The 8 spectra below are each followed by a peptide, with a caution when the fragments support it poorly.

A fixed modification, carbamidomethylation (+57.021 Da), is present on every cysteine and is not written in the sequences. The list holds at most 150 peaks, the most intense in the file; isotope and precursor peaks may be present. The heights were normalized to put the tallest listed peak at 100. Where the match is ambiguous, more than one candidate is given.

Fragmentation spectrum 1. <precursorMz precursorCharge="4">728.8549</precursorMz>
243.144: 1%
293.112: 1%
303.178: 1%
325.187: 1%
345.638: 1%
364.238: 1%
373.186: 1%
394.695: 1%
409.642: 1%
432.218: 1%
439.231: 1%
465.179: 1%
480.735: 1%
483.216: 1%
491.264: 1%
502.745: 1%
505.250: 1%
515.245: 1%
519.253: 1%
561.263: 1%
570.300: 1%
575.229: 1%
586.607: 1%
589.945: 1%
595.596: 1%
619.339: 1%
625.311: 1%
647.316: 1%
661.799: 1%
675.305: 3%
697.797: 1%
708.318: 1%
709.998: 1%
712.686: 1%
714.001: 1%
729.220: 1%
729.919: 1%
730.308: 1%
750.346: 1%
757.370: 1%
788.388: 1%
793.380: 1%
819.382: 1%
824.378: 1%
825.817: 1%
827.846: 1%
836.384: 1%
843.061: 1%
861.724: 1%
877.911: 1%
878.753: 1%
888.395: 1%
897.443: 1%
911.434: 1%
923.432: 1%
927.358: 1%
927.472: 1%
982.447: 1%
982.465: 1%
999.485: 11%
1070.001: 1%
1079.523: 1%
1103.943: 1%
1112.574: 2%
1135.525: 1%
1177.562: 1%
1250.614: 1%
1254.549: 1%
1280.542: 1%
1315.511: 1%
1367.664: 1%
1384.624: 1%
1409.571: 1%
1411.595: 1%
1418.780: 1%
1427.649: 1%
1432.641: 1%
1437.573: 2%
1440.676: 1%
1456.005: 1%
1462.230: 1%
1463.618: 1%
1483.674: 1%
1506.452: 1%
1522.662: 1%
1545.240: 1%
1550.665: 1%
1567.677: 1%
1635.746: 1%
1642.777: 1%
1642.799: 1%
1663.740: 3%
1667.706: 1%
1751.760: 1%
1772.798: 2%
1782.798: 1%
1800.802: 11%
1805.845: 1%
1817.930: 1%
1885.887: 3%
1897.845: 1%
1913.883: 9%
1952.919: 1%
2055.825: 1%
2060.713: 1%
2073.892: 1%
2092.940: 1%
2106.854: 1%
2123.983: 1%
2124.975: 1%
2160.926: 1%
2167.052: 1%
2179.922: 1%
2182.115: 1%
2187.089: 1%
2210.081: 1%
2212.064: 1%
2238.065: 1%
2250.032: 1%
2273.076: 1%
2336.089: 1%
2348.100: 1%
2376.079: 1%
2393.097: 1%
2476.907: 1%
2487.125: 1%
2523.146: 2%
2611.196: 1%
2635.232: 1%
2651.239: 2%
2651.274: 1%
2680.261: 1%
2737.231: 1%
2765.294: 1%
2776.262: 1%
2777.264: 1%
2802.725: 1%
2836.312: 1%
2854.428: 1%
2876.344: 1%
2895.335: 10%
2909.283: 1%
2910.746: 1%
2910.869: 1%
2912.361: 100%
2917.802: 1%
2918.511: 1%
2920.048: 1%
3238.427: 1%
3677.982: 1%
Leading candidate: FNKEQQNAFYEILHLPNLNEEQR, carrying a potassium ion in place of a proton (+37.956 Da) at an undetermined site, fairly confident
Source protein: Immunoglobulin G-binding protein A (spa, P38507); Organism: Staphylococcus aureus
Assigned peaks: y2 303.178, y3 432.218, y4 561.263, y5 675.305, y6 788.388, y6²⁺ 394.695, y8 999.485, y9 1112.574, y10²⁺ 625.311, y13 1642.799, y14 1805.845, y15 1952.919, y20 2523.146, y21 2651.274, y22 2765.294, b4 519.253, b5 647.316, b8²⁺ 480.735, b11 1437.573, b12 1550.665, b13 1663.740, b14 1800.802, b15 1913.883, b17 2124.975, b18 2238.065, y8-NH3 982.447, y19-H2O 2376.079, b3-NH3 373.186, b6-H2O 757.370, b14-H2O 1782.798, a12 1522.662, a13 1635.746, a14 1772.798, a15 1885.887, a18 2210.081, p 2912.361, internal-LPN 325.187, internal-PNLN 439.231

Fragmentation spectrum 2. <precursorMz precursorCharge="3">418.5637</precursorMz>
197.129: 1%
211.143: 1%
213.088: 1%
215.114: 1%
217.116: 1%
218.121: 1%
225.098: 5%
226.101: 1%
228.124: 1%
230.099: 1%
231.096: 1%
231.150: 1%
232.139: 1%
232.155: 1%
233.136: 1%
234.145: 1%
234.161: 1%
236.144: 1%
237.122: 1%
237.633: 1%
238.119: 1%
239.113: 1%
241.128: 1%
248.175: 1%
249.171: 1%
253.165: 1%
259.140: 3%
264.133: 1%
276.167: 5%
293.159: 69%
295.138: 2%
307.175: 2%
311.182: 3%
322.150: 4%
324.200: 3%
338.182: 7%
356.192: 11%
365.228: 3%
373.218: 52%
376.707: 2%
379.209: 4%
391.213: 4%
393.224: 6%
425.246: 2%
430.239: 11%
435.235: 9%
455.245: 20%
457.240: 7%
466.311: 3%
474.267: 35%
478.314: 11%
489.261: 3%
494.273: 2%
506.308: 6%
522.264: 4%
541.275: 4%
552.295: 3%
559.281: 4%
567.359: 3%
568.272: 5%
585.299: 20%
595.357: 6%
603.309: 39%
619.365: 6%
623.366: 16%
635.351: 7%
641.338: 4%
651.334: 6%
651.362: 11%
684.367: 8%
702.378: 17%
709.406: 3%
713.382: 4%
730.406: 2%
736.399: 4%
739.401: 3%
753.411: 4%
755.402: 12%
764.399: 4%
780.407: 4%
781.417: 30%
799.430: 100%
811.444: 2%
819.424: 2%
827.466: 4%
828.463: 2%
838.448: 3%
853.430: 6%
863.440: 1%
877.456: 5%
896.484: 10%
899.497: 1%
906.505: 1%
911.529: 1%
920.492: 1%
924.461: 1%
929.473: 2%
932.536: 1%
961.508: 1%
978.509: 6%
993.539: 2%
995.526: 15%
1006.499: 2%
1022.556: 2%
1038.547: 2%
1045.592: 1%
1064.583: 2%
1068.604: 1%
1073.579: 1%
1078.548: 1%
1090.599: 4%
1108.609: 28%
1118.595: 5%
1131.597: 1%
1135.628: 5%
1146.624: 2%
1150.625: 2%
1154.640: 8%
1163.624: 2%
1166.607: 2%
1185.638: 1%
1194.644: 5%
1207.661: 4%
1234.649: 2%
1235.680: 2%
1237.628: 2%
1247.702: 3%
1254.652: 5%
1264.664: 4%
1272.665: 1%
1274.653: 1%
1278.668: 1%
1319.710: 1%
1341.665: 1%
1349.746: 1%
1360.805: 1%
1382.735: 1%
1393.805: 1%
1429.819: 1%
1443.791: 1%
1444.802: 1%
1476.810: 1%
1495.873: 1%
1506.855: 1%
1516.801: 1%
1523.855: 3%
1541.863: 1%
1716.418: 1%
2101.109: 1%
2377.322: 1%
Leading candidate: no confident match

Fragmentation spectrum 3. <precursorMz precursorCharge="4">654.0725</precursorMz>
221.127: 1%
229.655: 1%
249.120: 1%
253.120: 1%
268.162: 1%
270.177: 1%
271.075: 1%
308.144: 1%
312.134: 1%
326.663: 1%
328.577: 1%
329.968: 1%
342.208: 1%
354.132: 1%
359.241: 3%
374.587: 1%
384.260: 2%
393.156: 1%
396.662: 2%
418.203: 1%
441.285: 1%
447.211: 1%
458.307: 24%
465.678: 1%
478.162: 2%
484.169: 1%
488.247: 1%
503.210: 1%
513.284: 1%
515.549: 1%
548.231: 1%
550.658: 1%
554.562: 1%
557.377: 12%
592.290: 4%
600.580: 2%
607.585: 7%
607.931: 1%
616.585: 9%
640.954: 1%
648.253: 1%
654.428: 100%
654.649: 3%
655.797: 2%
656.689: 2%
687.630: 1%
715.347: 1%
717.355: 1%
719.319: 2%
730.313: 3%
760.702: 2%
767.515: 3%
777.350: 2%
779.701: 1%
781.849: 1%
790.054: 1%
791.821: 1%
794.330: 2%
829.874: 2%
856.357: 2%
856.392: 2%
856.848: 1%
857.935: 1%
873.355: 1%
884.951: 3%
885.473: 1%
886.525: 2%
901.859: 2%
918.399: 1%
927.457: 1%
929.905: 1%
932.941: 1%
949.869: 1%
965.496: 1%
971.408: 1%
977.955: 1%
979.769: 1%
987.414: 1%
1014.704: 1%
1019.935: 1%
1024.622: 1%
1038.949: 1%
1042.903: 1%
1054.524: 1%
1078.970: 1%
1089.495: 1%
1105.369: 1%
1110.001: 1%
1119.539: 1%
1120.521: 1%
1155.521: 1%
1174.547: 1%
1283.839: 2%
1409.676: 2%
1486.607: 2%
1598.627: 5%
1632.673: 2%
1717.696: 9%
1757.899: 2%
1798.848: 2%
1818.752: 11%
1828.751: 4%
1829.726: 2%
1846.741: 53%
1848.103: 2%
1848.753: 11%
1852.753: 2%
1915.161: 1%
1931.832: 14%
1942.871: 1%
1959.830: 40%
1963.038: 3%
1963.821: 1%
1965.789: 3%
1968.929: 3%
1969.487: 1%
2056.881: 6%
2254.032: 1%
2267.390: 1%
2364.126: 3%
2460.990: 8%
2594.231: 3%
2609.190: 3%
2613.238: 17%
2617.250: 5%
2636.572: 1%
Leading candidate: TFSHELSDFGLESTAGEIPVVAIR and a potassium ion in place of a proton (+37.956 Da), position not fixed by the fragments, tentative
Assigned peaks: y3 359.241, y4 458.307, y4²⁺ 229.655, y5 557.377, y7 767.515, y7²⁺ 384.260, y10 1024.622, b2 249.120, b6 715.347, b16 1717.696, b17 1846.741, b18 1959.830, b19 2056.881, y3-NH3 342.208, y4-NH3 441.285, y22-NH3²⁺ 1174.547, b17-H2O 1828.751, b18-H2O²⁺ 971.408, b19-H2O²⁺ 1019.935, a2 221.127, a17 1818.752, a18 1931.832, p 2613.238

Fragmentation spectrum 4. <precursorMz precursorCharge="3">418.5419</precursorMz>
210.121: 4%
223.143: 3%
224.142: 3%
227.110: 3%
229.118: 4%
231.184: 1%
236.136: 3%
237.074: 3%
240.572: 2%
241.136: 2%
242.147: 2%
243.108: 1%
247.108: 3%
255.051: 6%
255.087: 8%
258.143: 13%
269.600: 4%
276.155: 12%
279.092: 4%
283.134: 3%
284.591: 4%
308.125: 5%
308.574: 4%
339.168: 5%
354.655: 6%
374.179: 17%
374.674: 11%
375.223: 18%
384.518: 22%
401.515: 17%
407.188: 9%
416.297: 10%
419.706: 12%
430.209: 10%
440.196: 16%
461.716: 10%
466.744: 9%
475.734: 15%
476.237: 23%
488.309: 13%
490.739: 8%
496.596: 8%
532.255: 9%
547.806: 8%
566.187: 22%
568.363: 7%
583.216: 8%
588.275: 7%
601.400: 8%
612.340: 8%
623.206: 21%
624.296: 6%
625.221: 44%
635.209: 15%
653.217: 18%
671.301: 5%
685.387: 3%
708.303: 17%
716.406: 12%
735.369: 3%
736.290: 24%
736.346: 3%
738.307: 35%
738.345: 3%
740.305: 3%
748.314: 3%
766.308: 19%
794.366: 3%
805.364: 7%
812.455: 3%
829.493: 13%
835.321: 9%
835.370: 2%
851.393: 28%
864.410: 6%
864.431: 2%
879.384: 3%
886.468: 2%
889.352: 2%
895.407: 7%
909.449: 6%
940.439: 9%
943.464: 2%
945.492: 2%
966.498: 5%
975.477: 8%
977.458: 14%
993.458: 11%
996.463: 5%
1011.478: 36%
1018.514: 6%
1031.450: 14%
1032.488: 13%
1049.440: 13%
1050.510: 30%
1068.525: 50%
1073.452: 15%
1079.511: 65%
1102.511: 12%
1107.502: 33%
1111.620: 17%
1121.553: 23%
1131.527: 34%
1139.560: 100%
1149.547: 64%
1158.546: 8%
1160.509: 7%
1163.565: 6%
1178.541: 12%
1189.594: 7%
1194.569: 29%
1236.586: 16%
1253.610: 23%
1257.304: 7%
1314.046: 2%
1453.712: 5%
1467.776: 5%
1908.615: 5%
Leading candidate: NAGVEGSLIVEK, carrying a potassium ion in place of a proton (+37.956 Da) at an undetermined site, fairly confident
Source protein: 60 kDa heat shock protein, mitochondrial (HSPD1, P10809); Organism: Homo sapiens
Assigned peaks: y2 276.155, y3 375.223, y4 488.309, y5 601.400, y10 1068.525, y11 1139.560, b3 243.108, b6 566.187, b7 653.217, b8 766.308, b9 879.384, b11 1107.502, y2-H2O 258.143, y8-NH3 895.407, y10-H2O 1050.510, y11-H2O 1121.553, b7-H2O 635.209, b8-H2O 748.314, a9 851.393, a11 1079.511, p 1253.610

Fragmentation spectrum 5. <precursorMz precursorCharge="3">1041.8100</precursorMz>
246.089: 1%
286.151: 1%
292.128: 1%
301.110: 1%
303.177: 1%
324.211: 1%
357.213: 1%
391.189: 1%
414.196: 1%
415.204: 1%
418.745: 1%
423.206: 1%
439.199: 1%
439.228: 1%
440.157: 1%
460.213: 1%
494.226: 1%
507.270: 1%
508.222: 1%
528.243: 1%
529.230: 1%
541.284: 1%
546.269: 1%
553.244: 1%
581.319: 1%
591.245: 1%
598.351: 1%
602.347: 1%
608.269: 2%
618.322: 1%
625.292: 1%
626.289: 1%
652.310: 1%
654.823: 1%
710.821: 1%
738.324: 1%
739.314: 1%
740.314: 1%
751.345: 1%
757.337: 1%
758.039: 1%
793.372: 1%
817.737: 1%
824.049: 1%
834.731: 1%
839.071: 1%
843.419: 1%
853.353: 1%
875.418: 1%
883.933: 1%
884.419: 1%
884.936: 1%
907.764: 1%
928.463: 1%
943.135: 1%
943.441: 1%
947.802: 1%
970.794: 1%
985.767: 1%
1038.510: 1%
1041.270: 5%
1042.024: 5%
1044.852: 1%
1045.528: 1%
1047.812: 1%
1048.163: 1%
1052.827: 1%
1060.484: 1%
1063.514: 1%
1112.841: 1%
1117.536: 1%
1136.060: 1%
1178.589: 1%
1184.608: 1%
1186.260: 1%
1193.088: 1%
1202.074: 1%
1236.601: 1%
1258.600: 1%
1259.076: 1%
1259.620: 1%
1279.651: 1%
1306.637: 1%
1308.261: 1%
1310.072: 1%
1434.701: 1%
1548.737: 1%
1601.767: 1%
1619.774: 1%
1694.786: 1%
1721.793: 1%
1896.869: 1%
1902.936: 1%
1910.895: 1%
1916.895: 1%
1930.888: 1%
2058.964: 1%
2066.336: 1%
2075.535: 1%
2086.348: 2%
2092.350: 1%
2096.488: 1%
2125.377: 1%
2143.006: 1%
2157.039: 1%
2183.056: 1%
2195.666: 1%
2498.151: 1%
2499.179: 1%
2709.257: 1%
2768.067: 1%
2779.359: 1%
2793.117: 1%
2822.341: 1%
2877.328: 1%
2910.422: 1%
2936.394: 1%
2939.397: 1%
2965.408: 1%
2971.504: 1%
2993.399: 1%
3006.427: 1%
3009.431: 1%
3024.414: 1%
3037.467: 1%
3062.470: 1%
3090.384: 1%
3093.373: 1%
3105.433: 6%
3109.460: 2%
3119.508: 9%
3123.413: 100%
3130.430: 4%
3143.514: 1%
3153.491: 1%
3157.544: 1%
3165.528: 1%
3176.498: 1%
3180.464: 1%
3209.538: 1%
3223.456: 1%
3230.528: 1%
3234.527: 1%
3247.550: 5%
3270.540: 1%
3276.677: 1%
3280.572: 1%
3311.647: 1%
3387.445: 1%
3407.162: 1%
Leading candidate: DWILPSDYDHAEAEARHLVYESDQNK and a sodium ion in place of a proton (+21.982 Da), position not fixed by the fragments, tentative
Assigned peaks: y9 1117.536, y23 2709.257, y24 2822.341, b3 415.204, b13²⁺ 757.337, b18²⁺ 1060.484, p 3123.413

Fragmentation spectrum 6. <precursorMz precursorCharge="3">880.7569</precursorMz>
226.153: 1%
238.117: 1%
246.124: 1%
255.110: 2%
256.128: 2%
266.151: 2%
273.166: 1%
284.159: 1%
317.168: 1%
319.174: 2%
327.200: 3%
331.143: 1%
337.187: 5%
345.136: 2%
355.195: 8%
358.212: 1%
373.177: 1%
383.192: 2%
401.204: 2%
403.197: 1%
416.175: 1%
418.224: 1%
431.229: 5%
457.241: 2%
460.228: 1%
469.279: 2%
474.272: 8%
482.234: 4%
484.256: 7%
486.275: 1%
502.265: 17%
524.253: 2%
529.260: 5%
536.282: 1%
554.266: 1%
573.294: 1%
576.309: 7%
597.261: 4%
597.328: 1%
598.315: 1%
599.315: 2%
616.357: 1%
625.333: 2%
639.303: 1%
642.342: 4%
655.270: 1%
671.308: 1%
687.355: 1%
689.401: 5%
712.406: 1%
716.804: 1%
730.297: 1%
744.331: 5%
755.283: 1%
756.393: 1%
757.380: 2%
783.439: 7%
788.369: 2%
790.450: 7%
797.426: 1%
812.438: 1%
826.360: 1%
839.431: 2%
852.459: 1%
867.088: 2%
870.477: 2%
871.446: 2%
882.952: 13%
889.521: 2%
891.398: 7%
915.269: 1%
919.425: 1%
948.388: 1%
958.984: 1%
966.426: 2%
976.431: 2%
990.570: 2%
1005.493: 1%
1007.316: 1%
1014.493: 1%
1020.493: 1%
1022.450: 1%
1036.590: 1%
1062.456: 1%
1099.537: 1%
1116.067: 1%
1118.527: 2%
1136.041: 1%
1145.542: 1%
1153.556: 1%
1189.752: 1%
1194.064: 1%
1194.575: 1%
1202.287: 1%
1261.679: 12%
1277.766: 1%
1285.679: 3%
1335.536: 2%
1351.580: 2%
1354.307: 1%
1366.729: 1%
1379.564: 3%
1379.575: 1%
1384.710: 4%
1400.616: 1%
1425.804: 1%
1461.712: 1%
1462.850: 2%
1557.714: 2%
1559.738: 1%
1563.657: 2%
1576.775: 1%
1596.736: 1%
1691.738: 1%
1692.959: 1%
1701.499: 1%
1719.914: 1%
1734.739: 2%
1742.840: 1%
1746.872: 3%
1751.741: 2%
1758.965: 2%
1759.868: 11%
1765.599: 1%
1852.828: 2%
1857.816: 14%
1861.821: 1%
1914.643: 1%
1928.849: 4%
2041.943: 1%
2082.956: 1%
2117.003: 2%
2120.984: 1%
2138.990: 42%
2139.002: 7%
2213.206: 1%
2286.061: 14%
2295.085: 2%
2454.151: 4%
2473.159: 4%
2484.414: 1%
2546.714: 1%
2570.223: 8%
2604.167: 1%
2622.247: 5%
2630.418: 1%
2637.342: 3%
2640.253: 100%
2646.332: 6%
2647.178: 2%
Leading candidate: AEEVILAEDETDGEQRHPFDALR, doubtful; AAATAAAALAAADPPPAMPQAAGAGGPTTR and an aluminium ion in place of three protons (+23.958 Da), position not fixed by the fragments, doubtful
The fragments do not clearly separate these candidates.
Assigned peaks (top candidate): y4 474.272, b10 1099.537, y4-NH3 457.241, p 2640.253

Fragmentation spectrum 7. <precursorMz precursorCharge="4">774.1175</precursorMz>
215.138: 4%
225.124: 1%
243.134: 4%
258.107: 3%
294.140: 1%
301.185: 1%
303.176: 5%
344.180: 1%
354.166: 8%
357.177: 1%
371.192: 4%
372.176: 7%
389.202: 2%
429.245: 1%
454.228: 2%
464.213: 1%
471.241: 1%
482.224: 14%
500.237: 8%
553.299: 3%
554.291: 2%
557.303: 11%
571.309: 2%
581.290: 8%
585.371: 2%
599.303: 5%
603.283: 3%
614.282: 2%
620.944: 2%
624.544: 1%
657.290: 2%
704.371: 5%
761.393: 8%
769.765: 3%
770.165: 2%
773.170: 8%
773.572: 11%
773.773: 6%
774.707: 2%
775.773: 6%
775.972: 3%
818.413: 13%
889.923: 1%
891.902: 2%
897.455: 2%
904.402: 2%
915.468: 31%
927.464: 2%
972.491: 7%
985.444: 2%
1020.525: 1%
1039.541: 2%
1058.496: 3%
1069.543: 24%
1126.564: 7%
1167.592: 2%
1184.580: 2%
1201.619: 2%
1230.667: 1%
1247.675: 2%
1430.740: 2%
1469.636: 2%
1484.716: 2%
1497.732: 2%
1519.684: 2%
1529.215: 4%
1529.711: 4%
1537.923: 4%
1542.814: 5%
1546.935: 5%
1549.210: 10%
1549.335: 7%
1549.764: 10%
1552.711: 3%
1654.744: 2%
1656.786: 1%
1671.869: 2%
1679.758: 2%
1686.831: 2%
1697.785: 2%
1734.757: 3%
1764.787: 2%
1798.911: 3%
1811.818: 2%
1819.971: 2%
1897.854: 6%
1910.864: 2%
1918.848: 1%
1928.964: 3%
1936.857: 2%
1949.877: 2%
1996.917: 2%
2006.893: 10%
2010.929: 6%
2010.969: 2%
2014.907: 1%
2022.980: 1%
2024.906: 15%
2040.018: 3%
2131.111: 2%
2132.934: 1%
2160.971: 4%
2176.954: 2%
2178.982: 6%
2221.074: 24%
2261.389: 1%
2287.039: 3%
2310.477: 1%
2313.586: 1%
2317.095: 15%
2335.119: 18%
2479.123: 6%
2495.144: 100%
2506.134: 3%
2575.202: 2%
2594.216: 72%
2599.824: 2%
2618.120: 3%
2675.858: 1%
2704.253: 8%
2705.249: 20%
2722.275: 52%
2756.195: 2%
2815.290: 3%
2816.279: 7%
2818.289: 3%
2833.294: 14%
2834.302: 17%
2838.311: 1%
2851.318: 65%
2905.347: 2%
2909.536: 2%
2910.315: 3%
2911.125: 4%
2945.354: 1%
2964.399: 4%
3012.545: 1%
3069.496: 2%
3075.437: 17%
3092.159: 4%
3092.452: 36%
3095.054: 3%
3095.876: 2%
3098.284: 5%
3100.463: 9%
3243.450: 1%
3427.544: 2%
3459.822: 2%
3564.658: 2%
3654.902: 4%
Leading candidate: no reliable match

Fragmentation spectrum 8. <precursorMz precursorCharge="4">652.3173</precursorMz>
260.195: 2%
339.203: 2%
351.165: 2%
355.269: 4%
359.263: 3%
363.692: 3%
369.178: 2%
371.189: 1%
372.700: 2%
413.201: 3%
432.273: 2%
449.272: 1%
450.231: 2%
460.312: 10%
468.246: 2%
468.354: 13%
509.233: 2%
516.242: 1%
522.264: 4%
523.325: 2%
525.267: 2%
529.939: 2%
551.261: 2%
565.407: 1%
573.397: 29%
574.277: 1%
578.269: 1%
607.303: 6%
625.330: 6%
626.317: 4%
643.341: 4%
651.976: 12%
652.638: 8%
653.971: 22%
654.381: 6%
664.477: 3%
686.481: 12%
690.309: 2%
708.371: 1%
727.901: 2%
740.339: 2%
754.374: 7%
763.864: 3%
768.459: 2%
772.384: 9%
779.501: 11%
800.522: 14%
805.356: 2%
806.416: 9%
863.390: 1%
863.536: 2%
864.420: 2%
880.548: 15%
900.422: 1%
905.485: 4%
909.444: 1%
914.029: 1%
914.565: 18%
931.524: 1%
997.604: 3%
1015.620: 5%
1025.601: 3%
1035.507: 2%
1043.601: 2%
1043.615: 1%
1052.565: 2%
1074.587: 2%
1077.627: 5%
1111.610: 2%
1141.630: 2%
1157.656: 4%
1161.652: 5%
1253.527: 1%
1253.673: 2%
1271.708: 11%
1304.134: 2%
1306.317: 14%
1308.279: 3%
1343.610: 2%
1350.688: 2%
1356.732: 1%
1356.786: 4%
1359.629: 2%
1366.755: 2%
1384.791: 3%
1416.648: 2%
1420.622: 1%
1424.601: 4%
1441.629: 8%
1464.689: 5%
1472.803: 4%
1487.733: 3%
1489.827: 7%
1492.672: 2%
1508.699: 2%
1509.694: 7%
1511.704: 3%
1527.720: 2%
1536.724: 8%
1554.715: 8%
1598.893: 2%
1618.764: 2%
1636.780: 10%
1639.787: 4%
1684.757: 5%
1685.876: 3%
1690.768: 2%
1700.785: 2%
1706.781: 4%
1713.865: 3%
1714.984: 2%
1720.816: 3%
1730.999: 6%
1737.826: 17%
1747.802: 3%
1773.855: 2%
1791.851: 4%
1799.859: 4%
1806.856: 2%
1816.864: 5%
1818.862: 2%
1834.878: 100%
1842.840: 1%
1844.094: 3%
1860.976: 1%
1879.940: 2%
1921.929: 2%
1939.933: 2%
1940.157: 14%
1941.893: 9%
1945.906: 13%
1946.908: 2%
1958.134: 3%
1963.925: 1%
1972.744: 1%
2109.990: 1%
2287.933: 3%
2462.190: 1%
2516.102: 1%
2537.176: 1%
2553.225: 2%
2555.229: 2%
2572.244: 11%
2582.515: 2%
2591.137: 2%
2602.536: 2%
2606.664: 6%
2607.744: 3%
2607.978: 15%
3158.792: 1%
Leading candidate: no peptide assigned

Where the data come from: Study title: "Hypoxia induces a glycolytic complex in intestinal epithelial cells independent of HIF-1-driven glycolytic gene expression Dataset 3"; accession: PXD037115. The origin of the sample is Homo sapiens. The study asks how hypoxia promotes glycolysis beyond HIF-1-driven transcription of glycolytic enzymes. Rate-limiting glycolytic enzymes were immunoprecipitated from Caco-2 intestinal epithelial cells kept in normoxia or hypoxia (1% O2), and their interactomes were analysed by mass spectrometry. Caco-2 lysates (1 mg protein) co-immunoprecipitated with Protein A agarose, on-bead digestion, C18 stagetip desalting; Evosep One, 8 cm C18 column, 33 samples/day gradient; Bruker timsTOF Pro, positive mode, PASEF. The digestion used trypsin. Charge deconvolution was applied to those fragments whose charge was readable.